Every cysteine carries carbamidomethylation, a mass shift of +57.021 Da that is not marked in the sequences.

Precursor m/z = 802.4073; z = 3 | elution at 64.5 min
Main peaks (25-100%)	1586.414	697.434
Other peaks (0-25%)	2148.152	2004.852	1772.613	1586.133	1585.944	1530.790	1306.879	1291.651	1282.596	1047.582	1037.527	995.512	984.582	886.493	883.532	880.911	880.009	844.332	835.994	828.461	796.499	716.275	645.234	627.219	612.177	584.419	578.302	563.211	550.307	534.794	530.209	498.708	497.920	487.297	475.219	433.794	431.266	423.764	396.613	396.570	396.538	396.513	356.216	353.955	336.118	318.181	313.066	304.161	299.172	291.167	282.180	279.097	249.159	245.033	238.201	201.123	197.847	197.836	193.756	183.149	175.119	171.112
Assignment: AVFLM(+15.99)PTESDDAQTSVPLALQR
Posterior probability: 0.90
Mods: oxidation on M5
Elemental formula: C104H169N27O36S
Calculated monoisotopic mass: 2404.1944 Da
Bonds covered: 10 of 21
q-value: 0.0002
Protein match: Ubiquitin carboxyl-terminal hydrolase 7 (A0A3Q0KIU5)
Neutral mass: 2404.200 Da
Annotation: 175.119 is y1, 487.297 is y4, 697.434 is y6, 796.499 is y7, 883.532 is y8, 984.582 is y9, 171.112 is b2, 318.181 is b3, 431.266 is b4, 578.302 is b5, 550.307 is a5, 282.180 is internal PLA, 530.209 is internal PTESD, 645.234 is internal PTESDD

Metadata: The biological material was derived from Schistosoma mansoni. Sample conditions: material: esophageal fragment of adult worm; time: adult, 45 days after mouse infection. Digestion enzyme: trypsin. Acquisition was done on Q Exactive HF.